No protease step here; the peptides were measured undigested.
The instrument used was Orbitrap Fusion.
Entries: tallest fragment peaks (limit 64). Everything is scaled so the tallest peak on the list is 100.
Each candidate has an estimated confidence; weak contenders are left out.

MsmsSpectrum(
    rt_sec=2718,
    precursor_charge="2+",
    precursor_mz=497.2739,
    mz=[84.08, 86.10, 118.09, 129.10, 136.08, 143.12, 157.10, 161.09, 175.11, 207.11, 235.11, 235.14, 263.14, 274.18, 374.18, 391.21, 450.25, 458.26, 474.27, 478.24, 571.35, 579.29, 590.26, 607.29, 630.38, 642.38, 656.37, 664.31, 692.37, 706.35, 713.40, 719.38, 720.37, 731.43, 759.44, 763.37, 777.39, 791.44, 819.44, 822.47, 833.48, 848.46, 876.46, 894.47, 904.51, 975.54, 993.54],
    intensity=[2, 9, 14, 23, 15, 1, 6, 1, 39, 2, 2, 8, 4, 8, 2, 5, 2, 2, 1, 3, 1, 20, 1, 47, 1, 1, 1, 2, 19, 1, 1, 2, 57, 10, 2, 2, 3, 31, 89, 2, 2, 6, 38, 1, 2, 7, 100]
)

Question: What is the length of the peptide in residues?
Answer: It contains 9 residues.

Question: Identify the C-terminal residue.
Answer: The residue is valine (V).

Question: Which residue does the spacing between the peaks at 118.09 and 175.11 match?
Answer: The observed gap, 57.02, agrees with the residue mass of glycine (G), 57.02.

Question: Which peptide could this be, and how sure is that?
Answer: YARSEIVGV [very high, 99%]

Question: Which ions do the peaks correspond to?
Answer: 86.10 [L/I immonium], 118.09 [y1], 136.08 [Y immonium], 157.10 [y2-H2O], 175.11 [y2], 207.11 [a2], 235.11 [b2], 274.18 [y3], 374.18 [b3-NH3], 391.21 [b3], 450.25 [a4], 478.24 [b4], 579.29 [a5], 590.26 [b5-NH3], 607.29 [b5], 692.37 [a6], 720.37 [b6], 759.44 [y7], 791.44 [a7], 819.44 [b7], 848.46 [a8], 876.46 [b8], 993.54 [prec]
Probably co-isolated: YVTEKVLAA/2 at m/z 497.29, with 161.09 [y2], 263.14 [b2], 630.38 [y6], 731.43 [y7], 833.48 [b7], 904.51 [b8]